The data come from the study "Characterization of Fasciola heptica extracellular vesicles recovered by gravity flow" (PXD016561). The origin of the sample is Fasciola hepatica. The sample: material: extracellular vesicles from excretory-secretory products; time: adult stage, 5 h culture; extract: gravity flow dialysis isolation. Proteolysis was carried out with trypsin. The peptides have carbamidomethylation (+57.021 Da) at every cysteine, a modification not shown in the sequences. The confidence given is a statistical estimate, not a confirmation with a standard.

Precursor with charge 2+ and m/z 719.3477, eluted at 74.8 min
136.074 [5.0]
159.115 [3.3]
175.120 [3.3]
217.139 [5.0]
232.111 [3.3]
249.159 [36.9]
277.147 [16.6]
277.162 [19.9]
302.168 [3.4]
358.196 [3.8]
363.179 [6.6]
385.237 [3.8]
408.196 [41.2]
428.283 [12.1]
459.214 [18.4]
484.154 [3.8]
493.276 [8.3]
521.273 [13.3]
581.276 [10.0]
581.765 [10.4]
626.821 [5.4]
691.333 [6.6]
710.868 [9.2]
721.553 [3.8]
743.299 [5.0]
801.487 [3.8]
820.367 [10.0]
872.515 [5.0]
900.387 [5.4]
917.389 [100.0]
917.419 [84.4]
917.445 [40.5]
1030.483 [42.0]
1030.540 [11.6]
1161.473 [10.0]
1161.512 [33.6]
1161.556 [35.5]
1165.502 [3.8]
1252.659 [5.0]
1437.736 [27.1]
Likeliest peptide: YIMLPEQECVR - near certain, 99%
Chemical formula: C62H100N16O19S2
Precursor mass error: +1.1 ppm
Explained intensity: 40%
Backbone bonds with an ion: 6 of 10
Protein: Uncharacterized protein (D915_003574, A0A2H1CHU6)
Protein's organism: Fasciola hepatica
Precursor neutral mass: 1436.681 Da
Labelled peaks:
136.07,immonium Y
175.12,y1
249.16,a2
408.20,b3
459.21,y7++
521.27,b4
581.28,y9++
691.33,y5
820.37,y6
900.39,y7-NH3
917.42,y7
1161.56,y9